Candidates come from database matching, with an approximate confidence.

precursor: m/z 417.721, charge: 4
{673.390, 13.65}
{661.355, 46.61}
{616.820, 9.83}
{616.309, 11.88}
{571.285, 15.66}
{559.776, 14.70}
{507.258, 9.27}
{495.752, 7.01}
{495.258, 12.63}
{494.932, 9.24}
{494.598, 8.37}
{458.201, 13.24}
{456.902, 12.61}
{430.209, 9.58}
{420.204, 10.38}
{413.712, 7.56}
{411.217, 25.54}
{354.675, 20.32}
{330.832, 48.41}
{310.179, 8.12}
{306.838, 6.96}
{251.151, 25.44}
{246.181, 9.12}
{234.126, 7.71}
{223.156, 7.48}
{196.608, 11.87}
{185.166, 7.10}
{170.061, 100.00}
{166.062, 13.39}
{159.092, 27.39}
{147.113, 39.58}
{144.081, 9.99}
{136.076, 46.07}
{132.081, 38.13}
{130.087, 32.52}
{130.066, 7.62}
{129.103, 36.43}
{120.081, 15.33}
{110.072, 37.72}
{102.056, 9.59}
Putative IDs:
1. WIHIEGRN[Deamidated]ASEQVK - moderate
2. WIHIEGRNASEQ[Deamidated]VK - very low
Annotation, taking the likeliest candidate: y1 = 147.113, y2 = 246.181, y6 = 661.355, y9(2+) = 495.258, y10(2+) = 559.776, y11(2+) = 616.309, y11(3+) = 411.217, y12(3+) = 456.902, y13(3+) = 494.598, y1-H2O = 129.103, y1-NH3 = 130.087, b8-NH3(2+) = 495.752, internal-RN[Deamidated]AS = 430.209, internal-EGRN[Deamidated] = 458.201, imm E = 102.056, imm H = 110.072, imm W = 159.092, y13(3+)+i = 494.932

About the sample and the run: The sample was obtained from Homo sapiens. Recorded for this sample: method: Q Exactive, LC-MS/MS. Enzyme: trypsin. Ion dissociation was performed by HCD.